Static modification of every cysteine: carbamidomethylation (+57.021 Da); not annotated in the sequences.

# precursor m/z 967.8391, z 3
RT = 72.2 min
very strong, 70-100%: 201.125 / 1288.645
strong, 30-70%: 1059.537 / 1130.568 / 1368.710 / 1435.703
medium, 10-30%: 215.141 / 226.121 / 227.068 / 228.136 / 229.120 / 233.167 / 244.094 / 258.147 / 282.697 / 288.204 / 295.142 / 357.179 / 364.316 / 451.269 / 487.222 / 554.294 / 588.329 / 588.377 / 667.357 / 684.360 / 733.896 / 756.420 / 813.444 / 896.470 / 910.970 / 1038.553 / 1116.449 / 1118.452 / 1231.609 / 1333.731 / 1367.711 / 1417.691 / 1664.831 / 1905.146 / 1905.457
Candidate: RLGFGGPAGPGASLEVFGTAYCTALYLR
Certainty: 0.90
Backbone bonds with an ion: 13 of 27
Protein: Glycerol-3-phosphate phosphatase (PGP, A6NDG6)
Residues: 83-110
Peak annotations: 201.13 = internal SL, 226.12 = internal GPA, 229.12 = internal EV, 288.20 = y2, 451.27 = y3, 554.29 = b13-H2O 2+, 588.33 = b6, 684.36 = b15 2+, 733.90 = b16 2+, 756.42 = b8, 813.44 = b9, 896.47 = y7, 1038.55 = b12, 1059.54 = y8, 1130.57 = y9, 1231.61 = y10, 1288.65 = y11, 1367.71 = b15, 1368.71 = b15 isotope, 1417.69 = y12-H2O, 1435.70 = y12

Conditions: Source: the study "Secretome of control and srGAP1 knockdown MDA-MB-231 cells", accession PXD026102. The sample was obtained from Homo sapiens. Sample conditions: strain: MDA-MB-231; material: conditioned medium (secretome); health: breast cancer; time: 48 h conditioning. Digested with trypsin. Instrument of acquisition: Q Exactive HF.